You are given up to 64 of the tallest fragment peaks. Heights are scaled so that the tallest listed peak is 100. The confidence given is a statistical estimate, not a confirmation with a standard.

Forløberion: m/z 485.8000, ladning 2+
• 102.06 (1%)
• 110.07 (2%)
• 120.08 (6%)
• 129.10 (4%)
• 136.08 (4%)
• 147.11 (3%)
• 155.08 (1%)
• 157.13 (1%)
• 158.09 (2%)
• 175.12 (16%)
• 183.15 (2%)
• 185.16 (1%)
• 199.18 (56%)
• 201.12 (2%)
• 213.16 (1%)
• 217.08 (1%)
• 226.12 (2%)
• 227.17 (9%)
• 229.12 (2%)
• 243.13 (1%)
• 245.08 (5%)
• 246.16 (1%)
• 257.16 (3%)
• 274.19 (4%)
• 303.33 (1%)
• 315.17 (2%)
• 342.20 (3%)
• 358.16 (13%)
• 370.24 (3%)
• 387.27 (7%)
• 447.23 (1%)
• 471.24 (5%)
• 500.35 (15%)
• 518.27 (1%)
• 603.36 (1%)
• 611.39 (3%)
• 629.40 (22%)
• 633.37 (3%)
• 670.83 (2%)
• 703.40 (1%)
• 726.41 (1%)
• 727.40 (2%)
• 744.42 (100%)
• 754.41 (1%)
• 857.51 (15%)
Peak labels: 175.12 = y1 +R, 274.19 = y2 +V, 387.27 = y3 +L, 500.35 = y4 +L, 629.40 = y5 +E, 744.42 = y6 +D, 857.51 = y7 +I, 227.17 = b2 +LI, 342.20 = b3 +D, 471.24 = b4 +E, 158.09 = y1-NH3, 257.16 = y2-NH3, 370.24 = y3-NH3, 611.39 = y5-H2O, 726.41 = y6-H2O, 727.40 = y6-NH3, 199.18 = a2, 185.16 = internal LV-CO, 201.12 = internal ID-CO, 213.16 = internal LV, 217.08 = internal DE-CO, 229.12 = internal ID, 243.13 = internal EL, 245.08 = internal DE, 358.16 = internal IDE, 102.06 = imm. E
Interpretation: LIDELLVR
Reliability: 99%
Competing matches: -
Modified residues: none | Monoisotopic mass: 969.5859 Da | Precursor error: -0.4 ppm | Backbone bonds with an ion: 7 of 7 | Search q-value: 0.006 | Order not fixed by the main ion series: none

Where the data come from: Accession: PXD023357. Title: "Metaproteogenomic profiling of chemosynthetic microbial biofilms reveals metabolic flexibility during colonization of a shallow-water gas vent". Metaproteogenomic study of filamentous chemosynthetic microbial biofilms at a shallow-water CO2/H2S gas vent, comparing a young biofilm (grown 4 days on glass slides) with an established filament community on rocks. One sample of each stage was analysed by label-free metaproteomics, with metagenomes used for protein identification. The sample: organism: microbial mat metagenome (Epsilon- and Gammaproteobacteria); material: filamentous microbial biofilm; setting: shallow-water marine gas vent, about 3 m depth; extract: total protein, Laemmli buffer and urea, in-gel trypsin digest; method: label-free nanoLC-MS/MS, C18, Q Exactive HF, data-dependent acquisition. Digestion protease: trypsin.